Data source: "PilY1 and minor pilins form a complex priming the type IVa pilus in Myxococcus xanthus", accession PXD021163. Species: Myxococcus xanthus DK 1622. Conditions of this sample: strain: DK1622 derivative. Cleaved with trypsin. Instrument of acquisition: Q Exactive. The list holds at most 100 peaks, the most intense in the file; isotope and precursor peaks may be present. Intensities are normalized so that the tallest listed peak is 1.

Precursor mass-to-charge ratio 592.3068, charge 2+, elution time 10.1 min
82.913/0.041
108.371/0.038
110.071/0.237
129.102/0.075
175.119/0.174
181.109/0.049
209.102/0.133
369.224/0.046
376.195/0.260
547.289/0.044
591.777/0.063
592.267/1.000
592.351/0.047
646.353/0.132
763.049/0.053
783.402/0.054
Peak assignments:
ion	m/z
y1 +R	175.119
y5	547.289
y6 +V	646.353
y7 +H	783.402
internal-AH-CO	181.109
internal-AH	209.102
imm. H	110.071
ID: VTEAHVEATAR (0.90)
Elemental formula: C49H82N16O18
Calculated monoisotopic mass: 1182.5993 Da
Taxon: Myxococcus xanthus
Observed mass: 1182.599 Da
Order not fixed by the main ion series: V1-A4, E7-A10